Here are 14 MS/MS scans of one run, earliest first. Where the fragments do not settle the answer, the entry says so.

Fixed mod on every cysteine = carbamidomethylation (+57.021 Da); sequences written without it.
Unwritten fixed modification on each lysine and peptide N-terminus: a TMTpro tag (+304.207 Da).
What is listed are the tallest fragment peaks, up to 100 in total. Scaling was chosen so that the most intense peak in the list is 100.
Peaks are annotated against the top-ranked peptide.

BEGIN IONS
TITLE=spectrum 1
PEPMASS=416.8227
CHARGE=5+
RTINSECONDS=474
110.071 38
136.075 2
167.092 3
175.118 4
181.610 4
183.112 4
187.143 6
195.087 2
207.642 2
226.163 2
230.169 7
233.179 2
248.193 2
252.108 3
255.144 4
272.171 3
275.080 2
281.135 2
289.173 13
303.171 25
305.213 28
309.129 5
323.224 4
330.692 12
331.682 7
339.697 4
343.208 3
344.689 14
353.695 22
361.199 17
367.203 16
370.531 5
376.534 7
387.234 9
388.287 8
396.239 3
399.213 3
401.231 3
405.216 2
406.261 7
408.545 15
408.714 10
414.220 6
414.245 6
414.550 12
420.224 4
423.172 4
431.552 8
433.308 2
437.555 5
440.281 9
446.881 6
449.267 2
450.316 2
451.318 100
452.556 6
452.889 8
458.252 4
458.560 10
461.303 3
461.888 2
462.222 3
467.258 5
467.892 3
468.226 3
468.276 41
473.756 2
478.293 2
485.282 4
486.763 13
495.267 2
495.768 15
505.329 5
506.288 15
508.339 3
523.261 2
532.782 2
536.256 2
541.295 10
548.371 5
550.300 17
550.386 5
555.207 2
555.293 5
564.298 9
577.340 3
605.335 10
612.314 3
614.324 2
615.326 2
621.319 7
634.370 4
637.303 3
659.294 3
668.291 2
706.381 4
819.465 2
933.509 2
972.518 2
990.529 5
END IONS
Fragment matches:
ion	m/z
y1	451.32
y1 2+	226.16
y2	550.39
b1	468.28
b2	605.34
b2 2+	303.17
b3	706.38
b3 2+	353.70
b4	819.47
b5	933.51
b5 2+	467.26
b6	990.53
b6 2+	495.77
b7 2+	564.30
b7 3+	376.53
b8 2+	621.32
b8 3+	414.55
b9 3+	467.89
y1-H2O	433.31
b3-H2O 2+	344.69
b4-H2O 2+	401.23
b5-H2O 2+	458.25
b6-H2O	972.52
b6-H2O 2+	486.76
b7-H2O 2+	555.29
b8-H2O 2+	612.31
a1	440.28
a2	577.34
internal GH-CO	167.09
internal GH	195.09
internal HN	252.11
internal NC	275.08
internal NGH	309.13
internal NGHN	423.17
imm H	110.07
imm Y	136.08
cleaved tag	305.21
b9 3+ isotope	468.23
Leading candidate: YHTINGHNCEVK
Confidence: very strong
Molecular formula: C78[13C]14H144N22[15N]4O26S
Bonds covered: 11 of 11
Residues the ladder does not order: none

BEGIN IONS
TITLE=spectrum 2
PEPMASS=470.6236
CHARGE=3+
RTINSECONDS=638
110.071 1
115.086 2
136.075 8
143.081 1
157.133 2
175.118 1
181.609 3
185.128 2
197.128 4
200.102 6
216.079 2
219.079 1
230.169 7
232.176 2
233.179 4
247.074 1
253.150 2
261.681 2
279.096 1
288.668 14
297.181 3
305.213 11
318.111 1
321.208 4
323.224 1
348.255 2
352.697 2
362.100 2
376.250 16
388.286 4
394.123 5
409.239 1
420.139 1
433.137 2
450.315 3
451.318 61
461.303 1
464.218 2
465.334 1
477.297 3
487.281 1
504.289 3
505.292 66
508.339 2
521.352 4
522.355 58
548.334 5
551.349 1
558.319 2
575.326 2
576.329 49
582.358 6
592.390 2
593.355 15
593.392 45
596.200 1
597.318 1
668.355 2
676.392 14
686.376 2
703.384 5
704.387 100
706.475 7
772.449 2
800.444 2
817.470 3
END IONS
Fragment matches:
ion	m/z
y1	451.32
y2	522.36
y2 2+	261.68
y3	593.39
y4	706.48
b1	376.25
b2	505.29
b3	576.33
b4	704.39
b5	817.47
b2-H2O	487.28
b3-H2O	558.32
b4-H2O	686.38
b5-NH3	800.44
a1	348.26
a2	477.30
a3	548.33
a4	676.39
internal AA-CO	115.09
internal AA	143.08
internal IA-CO	157.13
internal IA	185.13
internal AQ	200.10
cleaved tag	305.21
Leading candidate: AEAQIAAK
Confidence: very strong
Molecular formula: C50[13C]14H110N12[15N]4O18
Bonds covered: 7 of 7
Residues the ladder does not order: none

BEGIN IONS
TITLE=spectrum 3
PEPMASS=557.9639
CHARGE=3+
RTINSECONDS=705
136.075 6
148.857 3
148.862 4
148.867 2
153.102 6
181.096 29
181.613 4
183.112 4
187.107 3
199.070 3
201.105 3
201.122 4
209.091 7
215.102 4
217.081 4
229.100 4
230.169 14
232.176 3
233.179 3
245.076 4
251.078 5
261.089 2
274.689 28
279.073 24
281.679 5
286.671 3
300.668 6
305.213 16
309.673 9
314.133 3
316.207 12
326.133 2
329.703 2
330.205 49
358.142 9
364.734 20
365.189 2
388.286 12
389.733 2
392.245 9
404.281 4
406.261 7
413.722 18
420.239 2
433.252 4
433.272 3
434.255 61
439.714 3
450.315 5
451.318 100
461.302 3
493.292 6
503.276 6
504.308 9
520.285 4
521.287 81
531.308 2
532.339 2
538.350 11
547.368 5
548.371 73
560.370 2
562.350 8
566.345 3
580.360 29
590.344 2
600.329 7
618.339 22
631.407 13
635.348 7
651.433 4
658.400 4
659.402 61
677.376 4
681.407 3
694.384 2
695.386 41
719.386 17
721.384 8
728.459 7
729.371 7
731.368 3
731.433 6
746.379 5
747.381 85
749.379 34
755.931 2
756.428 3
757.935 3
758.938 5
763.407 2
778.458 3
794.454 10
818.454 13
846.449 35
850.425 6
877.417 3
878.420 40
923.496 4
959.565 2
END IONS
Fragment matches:
ion	m/z
y1	451.32
y2	580.36
y3	695.39
y4	794.45
y5	923.50
b1	392.25
b2	521.29
b3	618.34
b4	749.38
b5	878.42
y2-H2O	562.35
y2-H2O 2+	281.68
y3-H2O	677.38
b2-H2O	503.28
b3-H2O	600.33
b4-H2O	731.37
a2	493.29
a3	590.34
a4	721.38
a5	850.43
internal EPM	358.14
cleaved tag	305.21
Leading candidate: SEPMEVDEK
Confidence: very strong
Molecular formula: C59[13C]14H120N12[15N]4O25S
Bonds covered: 8 of 8
Residues the ladder does not order: none

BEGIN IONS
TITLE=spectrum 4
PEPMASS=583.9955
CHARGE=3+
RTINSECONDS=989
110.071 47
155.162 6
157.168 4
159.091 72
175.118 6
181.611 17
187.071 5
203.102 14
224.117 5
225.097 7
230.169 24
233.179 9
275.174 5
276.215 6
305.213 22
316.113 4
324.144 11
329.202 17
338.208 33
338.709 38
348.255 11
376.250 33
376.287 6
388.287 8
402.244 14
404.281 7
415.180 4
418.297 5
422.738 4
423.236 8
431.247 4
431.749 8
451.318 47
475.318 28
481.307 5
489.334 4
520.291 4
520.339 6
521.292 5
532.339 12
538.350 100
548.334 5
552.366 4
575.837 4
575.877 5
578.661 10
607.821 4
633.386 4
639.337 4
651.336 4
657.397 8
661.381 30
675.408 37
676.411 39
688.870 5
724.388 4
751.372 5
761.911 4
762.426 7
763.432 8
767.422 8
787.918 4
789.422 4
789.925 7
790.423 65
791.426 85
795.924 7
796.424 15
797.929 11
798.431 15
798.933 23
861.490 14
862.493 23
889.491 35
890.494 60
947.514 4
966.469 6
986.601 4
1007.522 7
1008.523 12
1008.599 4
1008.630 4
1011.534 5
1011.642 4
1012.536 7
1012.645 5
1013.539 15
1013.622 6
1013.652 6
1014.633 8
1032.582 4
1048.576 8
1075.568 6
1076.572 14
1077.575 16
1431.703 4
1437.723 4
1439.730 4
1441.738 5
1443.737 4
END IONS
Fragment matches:
ion	m/z
y1	451.32
y2	538.35
y3	675.41
y3 2+	338.21
y4	861.49
y4 2+	431.25
b1	376.25
b2	475.32
b3	532.34
b4	661.38
b5	790.42
b6	889.49
b7	1075.57
y2-H2O	520.34
y3-H2O	657.40
y3-H2O 2+	329.20
y4-NH3 2+	422.74
a1	348.26
a4	633.39
a5	762.43
internal GE	187.07
internal HS	225.10
internal GEE	316.11
internal WH	324.14
internal VGEE	415.18
imm H	110.07
imm W	159.09
cleaved tag	305.21
Leading candidate: AVGEEVWHSK
Confidence: very strong
Molecular formula: C67[13C]14H126N16[15N]4O22
Bonds covered: 9 of 9
Residues the ladder does not order: none

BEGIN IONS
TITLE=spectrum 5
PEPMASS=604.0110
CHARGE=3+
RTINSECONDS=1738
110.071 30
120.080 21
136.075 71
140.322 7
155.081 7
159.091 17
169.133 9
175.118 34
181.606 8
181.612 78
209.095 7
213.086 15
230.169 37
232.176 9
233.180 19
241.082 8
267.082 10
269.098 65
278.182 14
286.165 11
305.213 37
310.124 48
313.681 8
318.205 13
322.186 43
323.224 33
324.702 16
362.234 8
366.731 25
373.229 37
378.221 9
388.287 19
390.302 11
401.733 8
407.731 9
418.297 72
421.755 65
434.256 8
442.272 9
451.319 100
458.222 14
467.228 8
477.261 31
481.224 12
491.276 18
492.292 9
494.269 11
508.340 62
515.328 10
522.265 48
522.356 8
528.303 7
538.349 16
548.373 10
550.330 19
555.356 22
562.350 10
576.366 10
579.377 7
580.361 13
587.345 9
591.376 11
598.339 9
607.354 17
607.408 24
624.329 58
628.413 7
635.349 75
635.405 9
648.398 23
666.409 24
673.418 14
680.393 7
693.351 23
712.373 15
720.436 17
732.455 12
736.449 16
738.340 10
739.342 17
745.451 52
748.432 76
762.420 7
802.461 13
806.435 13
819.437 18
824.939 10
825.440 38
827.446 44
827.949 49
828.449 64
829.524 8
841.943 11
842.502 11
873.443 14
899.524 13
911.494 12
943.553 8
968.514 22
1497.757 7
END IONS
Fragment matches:
ion	m/z
y1	175.12
y5	515.33
y6	628.41
y9	943.55
y10 2+	550.33
b10 2+	712.37
b3-H2O	693.35
imm Y	136.08
cleaved tag	305.21
Leading candidate: YQDRDSLIAGVIR
Confidence: weak

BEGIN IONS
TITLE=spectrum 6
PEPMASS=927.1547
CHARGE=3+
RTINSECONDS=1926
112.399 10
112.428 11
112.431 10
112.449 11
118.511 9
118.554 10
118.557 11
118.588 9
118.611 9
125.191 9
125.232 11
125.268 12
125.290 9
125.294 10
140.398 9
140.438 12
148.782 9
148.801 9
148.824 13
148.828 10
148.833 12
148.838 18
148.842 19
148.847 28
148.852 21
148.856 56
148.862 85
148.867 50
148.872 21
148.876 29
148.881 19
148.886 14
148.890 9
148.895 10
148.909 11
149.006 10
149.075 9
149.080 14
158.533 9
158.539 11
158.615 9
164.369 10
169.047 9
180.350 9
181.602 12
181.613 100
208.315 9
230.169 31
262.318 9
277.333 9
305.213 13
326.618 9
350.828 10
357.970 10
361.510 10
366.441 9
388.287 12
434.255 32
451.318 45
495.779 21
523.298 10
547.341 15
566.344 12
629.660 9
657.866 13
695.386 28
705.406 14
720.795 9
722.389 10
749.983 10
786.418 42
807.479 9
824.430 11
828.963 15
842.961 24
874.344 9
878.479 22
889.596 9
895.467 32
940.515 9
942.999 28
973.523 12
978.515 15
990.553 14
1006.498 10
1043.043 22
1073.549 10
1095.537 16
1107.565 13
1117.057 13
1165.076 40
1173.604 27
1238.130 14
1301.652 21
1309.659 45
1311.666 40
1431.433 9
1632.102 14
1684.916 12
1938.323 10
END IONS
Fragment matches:
ion	m/z
y1	451.32
y2	566.34
y3	695.39
y4	824.43
y5	895.47
y7	1095.54
y16 2+	1073.55
y17 2+	1117.06
y18 2+	1173.60
b1	434.26
b2	547.34
b4	705.41
b6	990.55
b6 2+	495.78
b9 2+	657.87
b10 2+	722.39
b11 2+	786.42
b12	1684.92
b12 2+	842.96
b13 2+	878.48
b14 2+	943.00
b15 2+	978.52
b16 2+	1043.04
b17 2+	1107.57
b18 2+	1165.08
y6-H2O	1006.50
cleaved tag	305.21
Leading candidate: ELSAERPLNEQIAEAEEDK
Confidence: very strong
Molecular formula: C106[13C]14H197N27[15N]4O43
Bonds covered: 15 of 18
Residues the ladder does not order: E5-R6, P7-N9

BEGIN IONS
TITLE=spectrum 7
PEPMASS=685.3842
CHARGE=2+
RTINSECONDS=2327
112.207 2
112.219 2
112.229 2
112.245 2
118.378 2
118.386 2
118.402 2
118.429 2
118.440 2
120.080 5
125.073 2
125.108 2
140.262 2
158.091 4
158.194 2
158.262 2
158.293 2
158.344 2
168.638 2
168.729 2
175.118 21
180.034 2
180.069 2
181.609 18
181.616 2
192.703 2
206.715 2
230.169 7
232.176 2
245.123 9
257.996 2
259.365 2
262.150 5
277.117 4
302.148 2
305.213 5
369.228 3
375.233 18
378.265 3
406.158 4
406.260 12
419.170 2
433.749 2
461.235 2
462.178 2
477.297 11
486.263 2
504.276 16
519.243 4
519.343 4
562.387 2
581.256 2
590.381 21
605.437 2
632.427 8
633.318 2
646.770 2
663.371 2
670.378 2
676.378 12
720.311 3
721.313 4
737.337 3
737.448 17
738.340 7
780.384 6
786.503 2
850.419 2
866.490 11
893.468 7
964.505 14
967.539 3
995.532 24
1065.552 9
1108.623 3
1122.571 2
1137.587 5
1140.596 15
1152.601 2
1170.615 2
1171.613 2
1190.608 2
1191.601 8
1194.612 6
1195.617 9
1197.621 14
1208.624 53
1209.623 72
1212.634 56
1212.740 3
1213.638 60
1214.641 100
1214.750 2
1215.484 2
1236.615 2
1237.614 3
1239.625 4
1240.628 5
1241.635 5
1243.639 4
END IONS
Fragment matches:
ion	m/z
y1	175.12
y2	262.15
y3	375.23
y4	504.28
y5	633.32
y6	780.38
y7	893.47
y8	964.51
b1	406.26
b2	477.30
b3	590.38
b4	737.45
b5	866.49
b6	995.53
b7	1108.62
y1-NH3	158.09
y2-NH3	245.12
y4-H2O	486.26
a1	378.27
a3	562.39
a6	967.54
precursor-H2O 2+	676.38
internal FEE	406.16
internal ALFE	461.24
internal LFEE	519.24
imm F	120.08
cleaved tag	305.21
Leading candidate: TALFEEISR
Confidence: very strong
Molecular formula: C55[13C]7H101N13[15N]2O19
Bonds covered: 8 of 8
Residues the ladder does not order: none

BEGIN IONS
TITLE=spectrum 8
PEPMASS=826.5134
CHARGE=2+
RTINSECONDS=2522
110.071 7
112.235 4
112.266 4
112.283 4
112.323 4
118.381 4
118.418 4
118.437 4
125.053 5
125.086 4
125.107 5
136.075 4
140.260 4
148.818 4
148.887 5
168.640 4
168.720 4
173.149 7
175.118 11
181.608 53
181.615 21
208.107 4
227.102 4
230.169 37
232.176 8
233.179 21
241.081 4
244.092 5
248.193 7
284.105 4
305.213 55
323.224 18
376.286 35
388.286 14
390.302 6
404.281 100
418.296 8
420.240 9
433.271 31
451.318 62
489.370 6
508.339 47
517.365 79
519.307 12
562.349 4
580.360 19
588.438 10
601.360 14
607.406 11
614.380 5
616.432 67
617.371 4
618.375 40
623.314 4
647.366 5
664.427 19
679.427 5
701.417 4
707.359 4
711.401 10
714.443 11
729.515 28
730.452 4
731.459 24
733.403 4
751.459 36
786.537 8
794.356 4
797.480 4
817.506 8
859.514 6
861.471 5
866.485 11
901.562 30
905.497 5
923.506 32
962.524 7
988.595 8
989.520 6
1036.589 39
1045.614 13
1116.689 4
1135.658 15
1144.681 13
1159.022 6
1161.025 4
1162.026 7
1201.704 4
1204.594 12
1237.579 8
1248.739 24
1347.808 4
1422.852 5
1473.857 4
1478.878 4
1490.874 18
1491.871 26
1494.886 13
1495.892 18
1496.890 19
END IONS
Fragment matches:
ion	m/z
y1	451.32
y2	508.34
y3	607.41
y4	664.43
y5	751.46
y6	866.49
y7	923.51
y8	1036.59
y9	1135.66
y10	1248.74
b1	404.28
b2	517.37
b3	616.43
b4	729.52
b5	786.54
b6	901.56
b7	988.60
b8	1045.61
b9	1144.68
b10	1201.70
y7-H2O	905.50
a1	376.29
a2	489.37
a3	588.44
a9	1116.69
precursor-H2O 2+	817.51
cleaved tag	305.21
Leading candidate: VLVLGDSGVGK
Confidence: very strong
Molecular formula: C62[13C]14H132N14[15N]4O21
Bonds covered: 10 of 10
Residues the ladder does not order: none

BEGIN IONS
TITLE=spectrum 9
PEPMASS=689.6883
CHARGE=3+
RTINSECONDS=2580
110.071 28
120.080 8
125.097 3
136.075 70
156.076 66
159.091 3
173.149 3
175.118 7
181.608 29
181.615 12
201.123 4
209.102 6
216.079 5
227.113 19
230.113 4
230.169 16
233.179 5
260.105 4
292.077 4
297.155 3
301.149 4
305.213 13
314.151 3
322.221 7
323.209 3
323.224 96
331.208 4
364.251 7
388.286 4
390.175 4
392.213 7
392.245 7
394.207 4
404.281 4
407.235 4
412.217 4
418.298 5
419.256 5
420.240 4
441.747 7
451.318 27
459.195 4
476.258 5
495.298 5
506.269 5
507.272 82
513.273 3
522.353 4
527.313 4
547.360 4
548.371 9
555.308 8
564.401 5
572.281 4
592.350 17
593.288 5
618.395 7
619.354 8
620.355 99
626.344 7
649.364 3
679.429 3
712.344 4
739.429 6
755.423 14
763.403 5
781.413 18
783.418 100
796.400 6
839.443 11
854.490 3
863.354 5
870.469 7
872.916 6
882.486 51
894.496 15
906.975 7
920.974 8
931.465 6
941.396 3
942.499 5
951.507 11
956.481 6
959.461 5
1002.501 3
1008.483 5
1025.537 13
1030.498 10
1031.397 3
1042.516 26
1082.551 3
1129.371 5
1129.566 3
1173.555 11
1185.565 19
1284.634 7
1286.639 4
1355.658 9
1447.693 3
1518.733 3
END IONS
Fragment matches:
ion	m/z
y1	175.12
y9	1185.57
y9 2+	593.29
y10	1284.63
b4	783.42
b5	882.49
a2	555.31
a4	755.42
a5	854.49
imm F	120.08
imm Y	136.08
cleaved tag	305.21
Leading candidate: YDVTVFQYIGELCR
Confidence: weak

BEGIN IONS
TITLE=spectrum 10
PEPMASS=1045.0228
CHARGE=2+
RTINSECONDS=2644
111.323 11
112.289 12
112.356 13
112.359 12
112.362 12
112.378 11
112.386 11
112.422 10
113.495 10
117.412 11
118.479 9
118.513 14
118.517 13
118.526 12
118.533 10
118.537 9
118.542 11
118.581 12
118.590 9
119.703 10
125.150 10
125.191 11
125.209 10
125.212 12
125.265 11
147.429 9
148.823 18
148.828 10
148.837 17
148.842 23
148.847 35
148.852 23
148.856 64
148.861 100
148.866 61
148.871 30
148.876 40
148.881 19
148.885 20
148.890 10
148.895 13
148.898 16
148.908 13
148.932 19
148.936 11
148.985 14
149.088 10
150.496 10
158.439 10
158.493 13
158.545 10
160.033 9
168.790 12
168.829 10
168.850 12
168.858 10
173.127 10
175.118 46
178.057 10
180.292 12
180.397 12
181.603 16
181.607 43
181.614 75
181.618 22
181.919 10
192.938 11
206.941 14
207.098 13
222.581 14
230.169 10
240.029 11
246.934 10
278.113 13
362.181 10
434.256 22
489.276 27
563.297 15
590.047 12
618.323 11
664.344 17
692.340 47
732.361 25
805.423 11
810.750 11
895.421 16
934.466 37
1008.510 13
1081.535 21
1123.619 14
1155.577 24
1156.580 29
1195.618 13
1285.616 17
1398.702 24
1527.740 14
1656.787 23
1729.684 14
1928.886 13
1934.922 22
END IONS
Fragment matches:
ion	m/z
y1	175.12
y4	489.28
y5	618.32
y6	732.36
y7	895.42
y8	1008.51
y9	1155.58
b1	434.26
b2	563.30
b3	692.34
b4	805.42
b5	934.47
b6	1081.54
a3	664.34
y9 isotope	1156.58
Leading candidate: EEEIEFLYNENTVR
Confidence: very strong
Molecular formula: C86[13C]7H142N20[15N]2O32
Bonds covered: 11 of 13
Residues the ladder does not order: N11-V13

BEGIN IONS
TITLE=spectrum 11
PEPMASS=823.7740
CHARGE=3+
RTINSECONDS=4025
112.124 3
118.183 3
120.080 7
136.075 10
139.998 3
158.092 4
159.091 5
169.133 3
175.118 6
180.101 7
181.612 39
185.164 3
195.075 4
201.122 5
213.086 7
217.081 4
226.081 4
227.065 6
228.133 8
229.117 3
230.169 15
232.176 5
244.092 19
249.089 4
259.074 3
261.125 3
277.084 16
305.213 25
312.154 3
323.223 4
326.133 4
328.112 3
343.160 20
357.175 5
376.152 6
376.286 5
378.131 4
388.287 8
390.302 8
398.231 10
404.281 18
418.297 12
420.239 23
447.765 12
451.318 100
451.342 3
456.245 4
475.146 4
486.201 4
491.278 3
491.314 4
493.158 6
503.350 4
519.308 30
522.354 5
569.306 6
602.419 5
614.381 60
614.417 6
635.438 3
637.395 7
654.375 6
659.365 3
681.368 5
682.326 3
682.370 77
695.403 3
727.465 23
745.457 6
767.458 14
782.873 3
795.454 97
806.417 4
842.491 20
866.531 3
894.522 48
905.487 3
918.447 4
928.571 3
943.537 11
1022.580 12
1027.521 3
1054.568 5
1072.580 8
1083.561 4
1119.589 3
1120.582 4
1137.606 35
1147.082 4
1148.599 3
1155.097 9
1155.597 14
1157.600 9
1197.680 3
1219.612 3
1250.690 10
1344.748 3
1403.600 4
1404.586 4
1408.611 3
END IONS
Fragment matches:
ion	m/z
y1	451.32
y2	614.38
y3	727.47
y4	842.49
y5	943.54
y6	1072.58
y7	1219.61
b1	420.24
b2	519.31
b3	682.37
b4	795.45
b5	894.52
b6	1022.58
b7	1137.61
b8	1250.69
y6-H2O	1054.57
b7-H2O	1119.59
b7-NH3	1120.58
a2	491.31
a3	654.38
a4	767.46
a5	866.53
internal DL-CO	201.12
internal TD	217.08
internal VQ	228.13
internal DL	229.12
internal QD	244.09
internal M[+15.9949]E-CO	249.09
internal M[+15.9949]E-H2O	259.07
internal LM[+15.9949]	261.13
internal M[+15.9949]E	277.08
internal VQD	343.16
internal QDL	357.18
internal DLM[+15.9949]	376.15
internal M[+15.9949]ET	378.13
internal IVQD	456.25
internal M[+15.9949]ETD	493.16
imm Y	136.08
cleaved tag	305.21
Leading candidate: DVYIVQDLM[+15.9949]ETDLYK
Confidence: very strong
Molecular formula: C99[13C]14H179N19[15N]4O35S
Bonds covered: 14 of 14
Residues the ladder does not order: none

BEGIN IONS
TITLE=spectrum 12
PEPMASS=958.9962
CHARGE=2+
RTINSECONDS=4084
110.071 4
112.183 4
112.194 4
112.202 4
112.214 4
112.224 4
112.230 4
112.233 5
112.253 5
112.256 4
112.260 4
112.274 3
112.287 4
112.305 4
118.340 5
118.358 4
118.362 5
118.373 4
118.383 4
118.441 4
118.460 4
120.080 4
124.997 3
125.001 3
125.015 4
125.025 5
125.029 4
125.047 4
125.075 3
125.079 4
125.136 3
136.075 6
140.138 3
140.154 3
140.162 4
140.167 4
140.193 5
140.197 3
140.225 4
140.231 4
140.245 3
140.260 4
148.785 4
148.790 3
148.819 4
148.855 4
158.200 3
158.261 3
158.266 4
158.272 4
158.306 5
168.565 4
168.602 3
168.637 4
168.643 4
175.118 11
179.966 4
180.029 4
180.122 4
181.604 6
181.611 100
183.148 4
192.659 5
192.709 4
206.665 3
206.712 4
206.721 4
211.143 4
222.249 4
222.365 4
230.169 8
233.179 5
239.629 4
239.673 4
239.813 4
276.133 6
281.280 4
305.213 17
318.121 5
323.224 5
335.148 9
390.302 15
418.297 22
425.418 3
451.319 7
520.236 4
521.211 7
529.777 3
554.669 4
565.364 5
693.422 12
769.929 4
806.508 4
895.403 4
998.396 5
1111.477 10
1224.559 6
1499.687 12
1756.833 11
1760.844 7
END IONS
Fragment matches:
ion	m/z
y1	175.12
y2	335.15
y4	521.21
y8	998.40
y9	1111.48
y10	1224.56
y12	1499.69
b1	418.30
b2	565.36
b3	693.42
b4	806.51
y2-NH3	318.12
a1	390.30
imm F	120.08
imm Y	136.08
cleaved tag	305.21
Leading candidate: IFQILYANEGECR
Confidence: very strong
Molecular formula: C79[13C]7H134N20[15N]2O25S
Bonds covered: 8 of 12
Residues the ladder does not order: Y6-E9, G10-E11

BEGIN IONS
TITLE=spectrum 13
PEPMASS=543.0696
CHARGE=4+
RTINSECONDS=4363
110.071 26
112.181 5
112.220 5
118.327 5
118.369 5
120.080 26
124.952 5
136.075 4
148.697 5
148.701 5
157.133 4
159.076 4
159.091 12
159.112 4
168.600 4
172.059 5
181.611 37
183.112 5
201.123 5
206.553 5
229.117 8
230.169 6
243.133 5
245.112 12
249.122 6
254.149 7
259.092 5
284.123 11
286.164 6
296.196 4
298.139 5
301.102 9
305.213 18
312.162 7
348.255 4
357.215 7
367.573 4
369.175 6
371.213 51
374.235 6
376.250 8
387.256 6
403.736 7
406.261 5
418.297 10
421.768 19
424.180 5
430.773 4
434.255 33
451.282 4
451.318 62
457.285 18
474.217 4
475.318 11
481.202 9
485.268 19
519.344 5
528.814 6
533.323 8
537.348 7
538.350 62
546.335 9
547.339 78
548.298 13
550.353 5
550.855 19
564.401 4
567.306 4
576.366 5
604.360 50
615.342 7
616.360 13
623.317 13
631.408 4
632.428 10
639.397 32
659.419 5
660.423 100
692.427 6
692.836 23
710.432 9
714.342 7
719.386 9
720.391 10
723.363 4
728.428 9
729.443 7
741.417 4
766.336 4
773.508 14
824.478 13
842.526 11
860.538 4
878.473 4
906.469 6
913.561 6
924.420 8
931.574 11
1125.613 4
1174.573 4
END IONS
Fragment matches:
ion	m/z
y1	451.32
y2	538.35
y3	639.40
y4	710.43
y5	824.48
y8	1125.61
b1	434.26
b2	547.34
b3	660.42
b4	773.51
b5	860.54
b6	931.57
y4-H2O	692.43
y5-H2O 2+	403.74
b5-H2O	842.53
b6-H2O	913.56
a1	406.26
a2	519.34
a3	632.43
cleaved tag	305.21
Leading candidate: ELLLSAIDSVNATSK
Confidence: very strong
Molecular formula: C83[13C]14H167N19[15N]4O31
Bonds covered: 12 of 14
Residues the ladder does not order: D8-V10

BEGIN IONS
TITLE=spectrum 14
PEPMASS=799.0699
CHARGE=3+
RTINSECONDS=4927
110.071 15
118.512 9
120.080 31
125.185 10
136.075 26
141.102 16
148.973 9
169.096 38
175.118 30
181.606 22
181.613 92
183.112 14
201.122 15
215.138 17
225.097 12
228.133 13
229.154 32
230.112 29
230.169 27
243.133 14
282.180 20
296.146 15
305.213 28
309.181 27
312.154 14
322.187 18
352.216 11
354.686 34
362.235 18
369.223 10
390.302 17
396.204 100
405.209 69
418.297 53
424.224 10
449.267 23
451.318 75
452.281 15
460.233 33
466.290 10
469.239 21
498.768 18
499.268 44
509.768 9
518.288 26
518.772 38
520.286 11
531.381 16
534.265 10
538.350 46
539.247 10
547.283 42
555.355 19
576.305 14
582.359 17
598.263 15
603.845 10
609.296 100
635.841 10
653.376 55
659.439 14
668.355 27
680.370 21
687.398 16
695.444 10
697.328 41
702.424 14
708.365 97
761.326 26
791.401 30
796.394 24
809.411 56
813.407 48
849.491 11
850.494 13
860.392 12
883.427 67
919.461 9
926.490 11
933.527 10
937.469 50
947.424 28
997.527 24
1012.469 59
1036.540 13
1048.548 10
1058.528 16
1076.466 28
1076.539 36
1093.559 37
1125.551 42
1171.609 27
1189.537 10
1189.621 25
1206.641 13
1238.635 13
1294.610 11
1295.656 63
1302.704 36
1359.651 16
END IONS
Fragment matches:
ion	m/z
y1	175.12
y2	322.19
y4	598.26
y5	761.33
y6	860.39
y7	947.42
y8	1076.47
y11	1359.65
b1	362.24
b2	449.27
b3	609.30
b4	708.37
b5	809.41
b6	937.47
b7	1036.54
b8	1093.56
b9	1206.64
y4-CH4SO	534.27
y5-CH4SO	697.33
y6-CH4SO	796.39
y7-CH4SO	883.43
y8-CH4SO	1012.47
y9-CH4SO	1125.55
y10-CH4SO	1238.64
y11-CH4SO	1295.66
b5-H2O	791.40
b6-H2O	919.46
b8-NH3	1076.54
b9-NH3	1189.62
b10-NH3	1302.70
a4	680.37
imm F	120.08
imm Y	136.08
cleaved tag	305.21
Leading candidate: GSCVTQVGLLESVYEM[+15.9949]FR
Confidence: very strong
Molecular formula: C98[13C]7H168N24[15N]2O33S2
Bonds covered: 16 of 17
Residues the ladder does not order: E15-M16

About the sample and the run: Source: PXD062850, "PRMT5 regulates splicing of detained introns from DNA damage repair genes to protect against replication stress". Species of origin: Homo sapiens. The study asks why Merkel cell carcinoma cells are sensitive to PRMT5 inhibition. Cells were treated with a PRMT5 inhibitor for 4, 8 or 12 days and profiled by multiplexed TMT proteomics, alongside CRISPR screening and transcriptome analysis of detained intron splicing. Urea lysis, reduction and alkylation, chloroform-methanol precipitation, LysC/trypsin digestion, TMT labelling, basic pH reversed-phase fractionation (96 concatenated to 24, 12 analysed), LC-MS/MS on Orbitrap Eclipse. The peptides result from digestion with trypsin. Spectra were recorded on Orbitrap Eclipse using HCD fragmentation.